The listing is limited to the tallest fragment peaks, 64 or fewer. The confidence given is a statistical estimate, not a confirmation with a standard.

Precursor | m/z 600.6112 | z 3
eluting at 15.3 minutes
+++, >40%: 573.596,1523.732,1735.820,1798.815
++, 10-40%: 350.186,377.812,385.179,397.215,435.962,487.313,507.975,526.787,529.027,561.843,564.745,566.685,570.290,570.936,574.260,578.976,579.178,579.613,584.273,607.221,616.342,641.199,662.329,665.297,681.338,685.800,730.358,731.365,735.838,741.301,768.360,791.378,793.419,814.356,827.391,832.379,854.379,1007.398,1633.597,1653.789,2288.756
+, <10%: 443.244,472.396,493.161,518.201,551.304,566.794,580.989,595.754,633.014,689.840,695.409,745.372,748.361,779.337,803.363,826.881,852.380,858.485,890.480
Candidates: {"M(+15.99)EDETQKELETM(+15.99)RK": "good"}
PTMs: oxidation on M1 and oxidation on M12
Precursor mass error: +2.3 ppm
Cleavages seen: 4 of 13
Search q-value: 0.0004
Organism: Homo sapiens
Neutral mass: 1798.812 Da
Interpreted peaks: 397.22 -> y6^2+; 551.30 -> y4; 616.34 -> y5-64; 662.33 -> y5-18; 793.42 -> y6; 814.36 -> b7-64; 826.88 -> y13^2+; 1007.40 -> b8; 1523.73 -> y12

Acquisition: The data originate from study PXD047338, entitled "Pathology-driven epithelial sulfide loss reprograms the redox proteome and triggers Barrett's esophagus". The specimen is from Homo sapiens. The sample: material: esophageal biopsy. Digestion enzyme: trypsin. Note that the instrument was timsTOF Pro 2.